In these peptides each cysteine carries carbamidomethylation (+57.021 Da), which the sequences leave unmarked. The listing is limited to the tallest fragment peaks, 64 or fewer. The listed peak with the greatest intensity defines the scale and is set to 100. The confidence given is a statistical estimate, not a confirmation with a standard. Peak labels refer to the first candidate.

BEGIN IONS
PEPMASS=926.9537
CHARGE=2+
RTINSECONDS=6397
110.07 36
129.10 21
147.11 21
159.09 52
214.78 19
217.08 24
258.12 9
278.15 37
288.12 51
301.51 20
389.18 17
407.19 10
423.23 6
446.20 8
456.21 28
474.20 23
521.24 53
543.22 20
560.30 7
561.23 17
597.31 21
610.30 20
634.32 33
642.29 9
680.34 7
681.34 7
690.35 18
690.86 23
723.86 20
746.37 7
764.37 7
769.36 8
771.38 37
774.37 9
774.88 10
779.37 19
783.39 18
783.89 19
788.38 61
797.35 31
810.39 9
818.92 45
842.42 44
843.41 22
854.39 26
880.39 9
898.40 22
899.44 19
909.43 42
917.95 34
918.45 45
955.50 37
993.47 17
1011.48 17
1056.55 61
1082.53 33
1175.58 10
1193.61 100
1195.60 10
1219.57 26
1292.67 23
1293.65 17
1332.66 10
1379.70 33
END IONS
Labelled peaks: no ion series assigned
ID: not identified

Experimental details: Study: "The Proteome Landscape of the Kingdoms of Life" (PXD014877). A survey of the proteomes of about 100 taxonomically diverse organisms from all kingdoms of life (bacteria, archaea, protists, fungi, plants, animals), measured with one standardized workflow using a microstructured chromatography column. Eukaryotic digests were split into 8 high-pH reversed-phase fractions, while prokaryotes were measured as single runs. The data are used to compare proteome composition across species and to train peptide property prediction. Sample details: organism: Gallus gallus; fraction: high-pH fraction 7. The proteins underwent trypsin digestion. Acquired on Q Exactive with HCD.